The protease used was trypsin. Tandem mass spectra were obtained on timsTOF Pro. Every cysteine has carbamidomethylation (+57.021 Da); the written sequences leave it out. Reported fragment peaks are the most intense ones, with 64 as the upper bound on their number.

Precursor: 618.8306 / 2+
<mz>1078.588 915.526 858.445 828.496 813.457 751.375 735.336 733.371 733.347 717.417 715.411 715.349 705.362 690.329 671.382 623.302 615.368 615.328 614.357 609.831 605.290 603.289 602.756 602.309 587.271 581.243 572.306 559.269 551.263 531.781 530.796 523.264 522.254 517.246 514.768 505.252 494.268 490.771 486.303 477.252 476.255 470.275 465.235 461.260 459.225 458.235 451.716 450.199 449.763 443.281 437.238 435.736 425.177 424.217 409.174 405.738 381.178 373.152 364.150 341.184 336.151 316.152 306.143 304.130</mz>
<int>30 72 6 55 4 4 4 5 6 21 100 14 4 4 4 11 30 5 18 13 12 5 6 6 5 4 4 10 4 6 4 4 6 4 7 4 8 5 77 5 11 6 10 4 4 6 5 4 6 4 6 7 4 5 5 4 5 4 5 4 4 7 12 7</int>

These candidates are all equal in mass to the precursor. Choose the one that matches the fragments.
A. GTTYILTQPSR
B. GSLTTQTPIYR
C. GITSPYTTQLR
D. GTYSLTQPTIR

Final answer: D, GTYSLTQPTIR. b and y ions matched in the spectrum: 1 for A, 0 for B, 0 for C and 9 for D.

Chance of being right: 0.99
Interpreted peaks: 304.130 = b3-H2O, 381.178 = a4, 409.174 = b4, 465.235 = internal TYSL, 486.303 = y4, 522.254 = b5, 530.796 = y9-H2O++, 605.290 = b6-H2O, 609.831 = precursor-H2O++, 614.357 = y5, 623.302 = b6, 715.411 = y6, 733.347 = b7-H2O, 828.496 = y7, 915.526 = y8, 1078.588 = y9